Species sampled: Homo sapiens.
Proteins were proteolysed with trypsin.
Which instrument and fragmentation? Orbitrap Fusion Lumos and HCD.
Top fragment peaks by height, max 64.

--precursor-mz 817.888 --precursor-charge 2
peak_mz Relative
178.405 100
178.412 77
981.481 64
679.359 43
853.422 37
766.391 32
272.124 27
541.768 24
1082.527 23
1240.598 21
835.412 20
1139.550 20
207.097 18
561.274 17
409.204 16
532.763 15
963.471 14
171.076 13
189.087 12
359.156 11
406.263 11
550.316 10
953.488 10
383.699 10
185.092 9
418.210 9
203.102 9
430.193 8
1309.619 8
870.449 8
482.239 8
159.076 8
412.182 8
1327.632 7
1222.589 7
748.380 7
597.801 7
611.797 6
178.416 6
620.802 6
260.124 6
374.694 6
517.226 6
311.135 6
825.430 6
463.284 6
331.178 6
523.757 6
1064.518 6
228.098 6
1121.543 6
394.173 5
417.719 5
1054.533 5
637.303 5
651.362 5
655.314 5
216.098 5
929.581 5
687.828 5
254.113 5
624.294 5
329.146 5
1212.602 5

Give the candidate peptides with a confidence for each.
  [+304.2071]-TGSESSQTGTSTTS, secure, 99%

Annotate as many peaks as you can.
159.076 (int(TG)); 185.092 (int(TT-H2O)); 189.087 (y2-H2O+); 203.102 (int(TT)); 207.097 (y2+); 216.098 (int(SQ)); 260.124 (int(TGT)); 406.263 (b1+); 463.284 (b2+); 550.316 (b3+); 651.362 (a4+); 679.359 (b4+); 748.380 (b5-H2O+); 766.391 (b5+); 825.430 (a6+); 835.412 (b6-H2O+); 853.422 (b6+); 953.488 (a7+); 963.471 (b7-H2O+); 981.481 (b7+); 1054.533 (a8+); 1064.518 (b8-H2O+); 1082.527 (b8+); 1121.543 (b9-H2O+); 1139.550 (b9+); 1212.602 (a10+); 1222.589 (b10-H2O+); 1240.598 (b10+); 1309.619 (b11-H2O+); 1327.632 (b11+)

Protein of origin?
Eukaryotic translation initiation factor 4B (EIF4B, P23588), residues 420 to 433.